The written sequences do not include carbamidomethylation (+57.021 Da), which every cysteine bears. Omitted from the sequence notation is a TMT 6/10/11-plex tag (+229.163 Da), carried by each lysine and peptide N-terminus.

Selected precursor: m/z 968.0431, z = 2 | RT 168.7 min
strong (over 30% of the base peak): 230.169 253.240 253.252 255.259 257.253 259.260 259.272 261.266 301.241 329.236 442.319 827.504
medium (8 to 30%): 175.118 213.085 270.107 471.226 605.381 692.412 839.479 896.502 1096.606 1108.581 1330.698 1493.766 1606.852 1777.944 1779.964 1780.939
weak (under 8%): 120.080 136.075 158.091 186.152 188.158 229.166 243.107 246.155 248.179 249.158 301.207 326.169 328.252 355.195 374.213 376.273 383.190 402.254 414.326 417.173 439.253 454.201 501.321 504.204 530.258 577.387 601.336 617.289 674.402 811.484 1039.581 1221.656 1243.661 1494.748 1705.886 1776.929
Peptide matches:
1. VIYSFGPDIILNQAR 99%
Calculated monoisotopic mass: 1934.0828 Da
Species: Mytilus galloprovincialis
Precursor neutral mass: 1934.072 Da
Identified fragments:
120.080: immonium F
136.075: immonium Y
158.091: y1-NH3
175.118: y1
213.085: int PD
230.169: cleaved tag
243.107: int NQ
246.155: y2
270.107: int GPD
301.241: a1
326.169: int PDI
329.236: b1
374.213: y3
383.190: int GPDI
414.326: a2
417.173: int FGPD
439.253: int PDII
442.319: b2
471.226: y4-NH3
577.387: a3
601.336: y5
605.381: b3
674.402: b4-H2O
692.412: b4
811.484: a5
827.504: y7
839.479: b5
896.502: b6
1039.581: y9
1096.606: y10
1108.581: b8
1221.656: b9
1243.661: y11
1330.698: y12
1493.766: y13
1606.852: y14

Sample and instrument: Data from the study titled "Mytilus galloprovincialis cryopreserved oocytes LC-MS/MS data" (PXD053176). In terms of species, the sample is from Mytilus galloprovincialis. Recorded for this sample: material: oocytes; multiplexed conditions: seawater control, DMSO 1.5 M, ethylene glycol 1.5 M, each cryoprotectant with flash freezing or monitored slow freezing; fraction: 7. Proteins were proteolysed with trypsin. Recorded on LTQ Orbitrap Elite.